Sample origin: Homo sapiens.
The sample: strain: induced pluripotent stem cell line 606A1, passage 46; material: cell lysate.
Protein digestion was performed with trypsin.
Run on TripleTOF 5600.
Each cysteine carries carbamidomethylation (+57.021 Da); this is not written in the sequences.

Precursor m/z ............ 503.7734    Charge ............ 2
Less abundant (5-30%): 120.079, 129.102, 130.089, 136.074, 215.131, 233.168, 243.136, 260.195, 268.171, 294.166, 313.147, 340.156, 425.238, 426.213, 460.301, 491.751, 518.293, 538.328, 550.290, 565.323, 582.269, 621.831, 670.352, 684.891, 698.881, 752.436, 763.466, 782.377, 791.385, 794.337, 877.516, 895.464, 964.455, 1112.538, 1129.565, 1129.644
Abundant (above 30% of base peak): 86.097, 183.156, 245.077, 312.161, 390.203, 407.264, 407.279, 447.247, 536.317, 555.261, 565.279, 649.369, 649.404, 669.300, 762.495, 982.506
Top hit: EDILEFIK - high
PTMs: none; Molecular formula: C47H75N9O15; Calculated mass: 1005.5383 Da; Cleavages seen: 6 of 7; Source protein: Cullin-5 (CUL5, Q93034); Location: 67-74
Ion assignments: 260.195 y2 | 407.264 y3 | 536.317 y4 | 649.404 y5 | 762.495 y6 | 877.516 y7 | 245.077 b2 | 129.102 y1-H2O | 130.089 y1-NH3 | 518.293 y4-H2O | 340.156 b3-H2O | 582.269 b5-H2O | 390.203 internal LEF | 86.097 imm(L/I) | 120.079 imm(F)